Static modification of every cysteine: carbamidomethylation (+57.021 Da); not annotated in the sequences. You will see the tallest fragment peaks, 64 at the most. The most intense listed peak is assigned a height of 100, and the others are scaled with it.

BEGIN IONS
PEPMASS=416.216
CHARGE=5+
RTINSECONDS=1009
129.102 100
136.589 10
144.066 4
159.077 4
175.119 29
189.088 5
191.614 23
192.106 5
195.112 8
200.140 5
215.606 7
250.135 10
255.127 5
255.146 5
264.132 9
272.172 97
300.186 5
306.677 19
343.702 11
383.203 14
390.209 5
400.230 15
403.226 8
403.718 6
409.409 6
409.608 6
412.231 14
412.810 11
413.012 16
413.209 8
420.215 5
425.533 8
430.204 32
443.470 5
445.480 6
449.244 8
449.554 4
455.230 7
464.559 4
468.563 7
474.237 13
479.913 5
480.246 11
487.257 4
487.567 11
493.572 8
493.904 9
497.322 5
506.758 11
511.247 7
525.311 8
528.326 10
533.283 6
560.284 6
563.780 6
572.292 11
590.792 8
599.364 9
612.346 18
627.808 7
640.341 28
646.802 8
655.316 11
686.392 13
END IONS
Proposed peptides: {"DTRGPIKEDNQHSAKQPR": 0.99}
Mods: none
Calculated mass: 2076.0461 Da
Organism: Trichoplusia ni
Neutral mass: 2076.044 Da
Order not fixed by the main ion series: D1-G4
Assigned peaks: 136.589 (y_2 2+), 159.077 (internal SA), 175.119 (y_1), 189.088 (a_2), 192.106 (y_3-NH3 2+), 200.140 (internal AK), 215.606 (b_4 2+), 255.127 (b_5-H2O 2+), 255.146 (y_2-NH3), 264.132 (b_5 2+), 272.172 (y_2), 300.186 (y_5 2+), 343.702 (y_6 2+), 383.203 (y_3-NH3), 400.230 (y_3), 403.226 (y_7-H2O 2+), 403.718 (y_7-NH3 2+), 412.231 (y_7 2+), 412.810 (prec-NH3 5+), 413.012 (prec-NH3 5+ M+1), 413.209 (prec-NH3 5+ M+2), 430.204 (b_4), 449.244 (b_8 2+), 464.559 (b_12 3+), 479.913 (y_12 3+), 493.572 (b_13 3+), 493.904 (b_13 3+ M+1), 506.758 (b_9 2+), 528.326 (y_4), 533.283 (y_9 2+), 563.780 (b_10 2+), 590.792 (y_10 2+), 599.364 (y_5), 612.346 (a_6), 627.808 (b_11 2+), 640.341 (b_6), 646.802 (y_11-NH3 2+), 655.316 (y_11 2+), 686.392 (y_6)

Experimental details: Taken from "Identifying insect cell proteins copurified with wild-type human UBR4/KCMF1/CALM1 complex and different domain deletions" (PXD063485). This sample is of Trichoplusia ni origin. The sample: strain: High Five cells; material: purified recombinant human UBR4/KCMF1/CALM1 complex with copurified insect proteins; extract: HisTrap affinity and size-exclusion purification. Cleavage enzyme: Asp-N. Measured on Orbitrap Exploris 480 (HCD).